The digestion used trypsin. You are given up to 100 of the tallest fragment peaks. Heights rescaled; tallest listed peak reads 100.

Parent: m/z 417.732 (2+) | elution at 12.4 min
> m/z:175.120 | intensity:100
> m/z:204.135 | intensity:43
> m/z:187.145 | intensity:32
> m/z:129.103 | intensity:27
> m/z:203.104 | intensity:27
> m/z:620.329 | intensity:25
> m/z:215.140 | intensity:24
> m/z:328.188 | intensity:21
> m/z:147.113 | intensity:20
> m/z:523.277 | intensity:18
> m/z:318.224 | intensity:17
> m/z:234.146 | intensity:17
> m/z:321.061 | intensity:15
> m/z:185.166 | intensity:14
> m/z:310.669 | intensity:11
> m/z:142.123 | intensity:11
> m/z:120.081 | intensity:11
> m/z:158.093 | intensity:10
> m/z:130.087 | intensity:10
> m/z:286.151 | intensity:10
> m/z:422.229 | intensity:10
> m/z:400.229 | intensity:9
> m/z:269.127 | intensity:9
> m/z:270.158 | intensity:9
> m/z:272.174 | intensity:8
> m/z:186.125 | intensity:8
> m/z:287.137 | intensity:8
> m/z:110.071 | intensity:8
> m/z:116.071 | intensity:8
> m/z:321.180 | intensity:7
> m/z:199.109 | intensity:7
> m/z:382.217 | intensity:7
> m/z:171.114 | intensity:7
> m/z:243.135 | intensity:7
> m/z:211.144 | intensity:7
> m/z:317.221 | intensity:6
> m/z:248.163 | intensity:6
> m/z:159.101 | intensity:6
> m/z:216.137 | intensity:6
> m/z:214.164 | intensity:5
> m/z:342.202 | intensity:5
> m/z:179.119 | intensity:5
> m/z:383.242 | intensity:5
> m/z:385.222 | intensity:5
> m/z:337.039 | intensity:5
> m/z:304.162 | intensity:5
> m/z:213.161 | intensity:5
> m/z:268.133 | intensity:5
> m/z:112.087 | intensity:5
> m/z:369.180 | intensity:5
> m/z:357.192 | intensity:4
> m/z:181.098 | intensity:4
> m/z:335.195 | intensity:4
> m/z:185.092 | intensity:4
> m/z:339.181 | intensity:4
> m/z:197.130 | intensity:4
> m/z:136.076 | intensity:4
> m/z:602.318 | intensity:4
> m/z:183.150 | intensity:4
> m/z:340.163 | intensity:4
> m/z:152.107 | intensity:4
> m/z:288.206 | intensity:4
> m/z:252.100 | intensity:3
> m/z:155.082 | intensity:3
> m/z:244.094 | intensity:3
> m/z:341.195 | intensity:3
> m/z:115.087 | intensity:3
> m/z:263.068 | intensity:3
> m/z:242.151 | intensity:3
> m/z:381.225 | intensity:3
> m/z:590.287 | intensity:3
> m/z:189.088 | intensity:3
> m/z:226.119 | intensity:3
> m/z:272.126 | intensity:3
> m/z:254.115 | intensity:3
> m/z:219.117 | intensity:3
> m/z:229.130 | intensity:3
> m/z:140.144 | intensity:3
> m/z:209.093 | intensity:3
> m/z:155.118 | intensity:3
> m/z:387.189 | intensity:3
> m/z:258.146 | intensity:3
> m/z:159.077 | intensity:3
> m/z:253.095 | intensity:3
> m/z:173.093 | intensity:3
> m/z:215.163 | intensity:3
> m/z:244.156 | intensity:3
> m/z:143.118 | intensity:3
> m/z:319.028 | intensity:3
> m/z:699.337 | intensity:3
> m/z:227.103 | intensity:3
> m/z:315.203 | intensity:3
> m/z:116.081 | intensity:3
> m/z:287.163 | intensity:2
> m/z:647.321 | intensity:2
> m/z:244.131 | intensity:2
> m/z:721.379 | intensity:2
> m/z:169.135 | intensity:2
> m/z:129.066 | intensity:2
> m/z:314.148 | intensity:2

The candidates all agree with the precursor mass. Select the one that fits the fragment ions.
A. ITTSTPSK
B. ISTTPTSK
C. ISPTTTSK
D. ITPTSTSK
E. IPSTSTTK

D: ITPTSTSK. The b and y ions that match come to 6 for A, 4 for B, 4 for C, 9 for D and 4 for E.

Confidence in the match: 0.99
Explained peaks:
a2: 187.145
y1-H2O: 129.103
y4-NH3++: 203.104
y6: 620.329
b2: 215.140
y1: 147.113
y5: 523.277
y2: 234.146
y6++: 310.669
y1-NH3: 130.087
y4: 422.229
y2-H2O: 216.137
y3: 335.195
b2-H2O: 197.130
y6-H2O: 602.318
TPTS internal: 387.189
y7: 721.379